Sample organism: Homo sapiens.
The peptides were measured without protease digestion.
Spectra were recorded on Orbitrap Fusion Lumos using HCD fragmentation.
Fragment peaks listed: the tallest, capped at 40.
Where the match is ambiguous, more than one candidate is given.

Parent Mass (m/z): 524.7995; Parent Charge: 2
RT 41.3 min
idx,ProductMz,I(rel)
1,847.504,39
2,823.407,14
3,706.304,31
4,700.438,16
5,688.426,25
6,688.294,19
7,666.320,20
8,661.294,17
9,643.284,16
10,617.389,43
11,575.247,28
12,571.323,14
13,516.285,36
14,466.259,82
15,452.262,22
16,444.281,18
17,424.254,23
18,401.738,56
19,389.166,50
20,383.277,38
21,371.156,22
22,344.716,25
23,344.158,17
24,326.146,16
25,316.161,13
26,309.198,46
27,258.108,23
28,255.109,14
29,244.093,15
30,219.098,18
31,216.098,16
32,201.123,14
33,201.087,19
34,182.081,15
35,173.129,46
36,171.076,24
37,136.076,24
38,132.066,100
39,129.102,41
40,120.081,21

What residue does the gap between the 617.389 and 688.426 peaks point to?
The observed gap, 71.037, agrees with the residue mass of alanine (A), 71.037.

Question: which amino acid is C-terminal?
Valine, V.

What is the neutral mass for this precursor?
Computed: 1047.584 Da. Method: (m/z − 1.00728) × 2.

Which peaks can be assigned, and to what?
666.320,y6
383.277,b3 +RLL
617.389,b5 +PH
309.198,b5++
688.426,b6 +A
344.716,b6++
401.738,b7++ +N
466.259,b8++ +E
516.285,parent-NH3++

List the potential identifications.
- RLLPHANEV, high

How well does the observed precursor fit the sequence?
The m/z calculates to 524.7985, so the error is +1.8 ppm.

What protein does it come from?
Apolipoprotein A-IV (APOA4, P06727), residues 112 to 120.